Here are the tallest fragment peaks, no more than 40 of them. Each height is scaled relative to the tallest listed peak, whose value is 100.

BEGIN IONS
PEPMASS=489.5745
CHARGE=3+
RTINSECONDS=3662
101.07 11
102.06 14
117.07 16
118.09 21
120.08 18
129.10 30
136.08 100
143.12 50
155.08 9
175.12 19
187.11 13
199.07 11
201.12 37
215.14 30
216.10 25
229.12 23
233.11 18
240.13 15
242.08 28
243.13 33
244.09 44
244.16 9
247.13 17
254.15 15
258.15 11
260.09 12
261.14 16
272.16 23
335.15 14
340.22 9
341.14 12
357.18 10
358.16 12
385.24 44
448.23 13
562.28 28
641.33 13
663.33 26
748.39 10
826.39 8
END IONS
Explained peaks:
117.07: a1
136.08: imm Y
175.12: y1
242.08: b2-H2O
254.15: int. PGV
260.09: b2
335.15: y2
448.23: y3
562.28: y4
641.33: b6
663.33: y5
826.39: y6
Top hit: (+57.02)-SDKPGVYTNIC(+57.02)R
Chance of being right: 65%
Could also be: other - 35%
Neutral mass: 1465.702 Da

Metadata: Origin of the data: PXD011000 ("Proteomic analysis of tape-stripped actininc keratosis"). Source species: Homo sapiens. The study evaluates tape stripping of the stratum corneum as a non-invasive way to profile the skin proteome in actinic keratosis. Tape strips from lesional and normal skin of five patients were analysed by label-free LC-MS/MS, each in two technical replicate injections. Experimental condition: material: skin stratum corneum (tape strip); clinical group: normal skin. Digested with trypsin. The instrument in this experiment was Q Exactive; ions were fragmented by HCD.